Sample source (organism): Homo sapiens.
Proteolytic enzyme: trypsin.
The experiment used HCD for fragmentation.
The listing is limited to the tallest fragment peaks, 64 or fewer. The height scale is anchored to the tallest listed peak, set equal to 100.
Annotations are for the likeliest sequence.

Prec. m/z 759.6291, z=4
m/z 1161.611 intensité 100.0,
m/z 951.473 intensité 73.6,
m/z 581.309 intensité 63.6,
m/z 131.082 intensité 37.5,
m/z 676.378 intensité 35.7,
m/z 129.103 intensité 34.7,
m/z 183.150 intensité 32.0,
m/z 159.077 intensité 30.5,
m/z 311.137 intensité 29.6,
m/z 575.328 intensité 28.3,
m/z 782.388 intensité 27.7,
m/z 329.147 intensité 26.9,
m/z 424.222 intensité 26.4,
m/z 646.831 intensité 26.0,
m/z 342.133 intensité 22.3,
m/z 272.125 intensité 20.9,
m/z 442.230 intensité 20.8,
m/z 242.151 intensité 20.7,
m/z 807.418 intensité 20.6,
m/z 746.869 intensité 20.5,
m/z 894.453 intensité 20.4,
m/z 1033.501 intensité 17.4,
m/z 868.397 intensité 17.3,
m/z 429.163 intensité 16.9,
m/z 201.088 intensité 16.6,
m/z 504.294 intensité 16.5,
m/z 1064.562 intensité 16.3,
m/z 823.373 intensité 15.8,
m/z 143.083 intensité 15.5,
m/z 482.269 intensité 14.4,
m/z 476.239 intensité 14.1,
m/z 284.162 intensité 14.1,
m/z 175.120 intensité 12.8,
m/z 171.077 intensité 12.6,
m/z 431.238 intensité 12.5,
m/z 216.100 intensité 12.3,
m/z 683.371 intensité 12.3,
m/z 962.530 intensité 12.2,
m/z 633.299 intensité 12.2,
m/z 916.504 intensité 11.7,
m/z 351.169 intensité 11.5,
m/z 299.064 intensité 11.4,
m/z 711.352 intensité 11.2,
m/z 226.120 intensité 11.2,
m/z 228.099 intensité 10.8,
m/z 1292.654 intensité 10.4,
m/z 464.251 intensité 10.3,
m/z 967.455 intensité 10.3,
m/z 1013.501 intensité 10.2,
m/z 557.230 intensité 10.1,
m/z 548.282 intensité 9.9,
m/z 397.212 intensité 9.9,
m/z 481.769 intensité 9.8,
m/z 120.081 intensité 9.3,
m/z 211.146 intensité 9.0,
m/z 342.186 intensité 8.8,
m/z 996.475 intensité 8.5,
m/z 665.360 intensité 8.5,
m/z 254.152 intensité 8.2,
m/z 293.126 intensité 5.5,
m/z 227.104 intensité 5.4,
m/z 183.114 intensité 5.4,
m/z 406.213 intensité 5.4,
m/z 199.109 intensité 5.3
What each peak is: 504.29 y4, 575.33 y5, 676.38 y6, 807.42 y7, 894.45 y8, 951.47 y9, 476.24 y9++, 1064.56 y10, 1161.61 y11, 581.31 y11++, 1292.65 y12, 646.83 y12++, 711.35 y13++, 746.87 y14++, 782.39 y15++, 159.08 b2, 916.50 b9, 129.10 y1-H2O, 228.10 b3-H2O, 329.15 b4-H2O, 442.23 b5-H2O, 683.37 b7-H2O, 131.08 a2, 143.08 int. AA, 183.15 int. PI-CO, 199.11 int. PE-CO, 201.09 int. AE, 211.15 int. PI, 216.10 int. SQ, 227.10 int. PE, 242.15 int. IQ, 272.13 int. AAE, 342.13 int. PED, 342.19 int. MPI, 429.16 int. SPED
Candidates, best first:
#1 SASTIQLKSPEDSQAAEMPIGSMTASNRK (near certain)
Mods: none; Molecular formula: C124H211N37O47S2; Monoisotopic mass: 3034.4699 Da; Error: +5.7 ppm; Stretches of unproven order: S1-A2, S3-S9, P10-Q14, S26-K29